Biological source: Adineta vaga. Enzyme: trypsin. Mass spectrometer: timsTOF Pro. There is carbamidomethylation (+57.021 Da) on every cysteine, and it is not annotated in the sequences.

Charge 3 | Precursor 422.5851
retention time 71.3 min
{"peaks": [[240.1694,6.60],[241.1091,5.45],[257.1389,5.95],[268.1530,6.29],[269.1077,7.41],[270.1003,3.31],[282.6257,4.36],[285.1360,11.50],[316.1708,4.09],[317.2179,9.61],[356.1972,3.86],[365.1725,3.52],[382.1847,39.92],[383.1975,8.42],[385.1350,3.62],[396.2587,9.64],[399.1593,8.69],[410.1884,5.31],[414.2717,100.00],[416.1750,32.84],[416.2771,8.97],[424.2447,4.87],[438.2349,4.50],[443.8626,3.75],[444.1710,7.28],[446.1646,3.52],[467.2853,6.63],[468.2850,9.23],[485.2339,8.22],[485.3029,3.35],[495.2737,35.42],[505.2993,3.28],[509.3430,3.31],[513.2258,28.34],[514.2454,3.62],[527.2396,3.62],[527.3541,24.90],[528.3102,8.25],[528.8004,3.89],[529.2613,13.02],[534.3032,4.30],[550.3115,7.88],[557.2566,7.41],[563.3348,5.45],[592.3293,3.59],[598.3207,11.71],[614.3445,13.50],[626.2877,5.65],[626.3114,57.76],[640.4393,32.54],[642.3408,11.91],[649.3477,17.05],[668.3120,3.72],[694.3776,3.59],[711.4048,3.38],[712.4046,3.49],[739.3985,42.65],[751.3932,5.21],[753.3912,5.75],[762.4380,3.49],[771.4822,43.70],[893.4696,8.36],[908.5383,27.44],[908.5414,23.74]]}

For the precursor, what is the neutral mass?
The value is 1264.733 Da, the product of (m/z − 1.00728) and 3.

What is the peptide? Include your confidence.
LPFHMLLPGLK, probability 0.99

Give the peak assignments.
y4: 414.2717
b5: 626.3114
y7: 771.4822
b6: 739.3985
int. PFH: 382.1847
b4: 495.2737
int. FHM: 416.1750
y6: 640.4393
int. PFHM: 513.2258
y8: 908.5383
y5: 527.3541
int. FHML: 529.2613
a5: 598.3207
int. FH: 285.1360
y4-H2O: 396.2587
y3: 317.2179
y9^2: 528.3102
int. HM: 269.1077
int. FH-CO: 257.1389
a6: 711.4048

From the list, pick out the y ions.
y3, y4, y5, y6, y7, y8 and y9.

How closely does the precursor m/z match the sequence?
From the calculated m/z, 422.5861, an error of -2.5 ppm follows.

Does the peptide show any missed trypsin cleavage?
None were missed.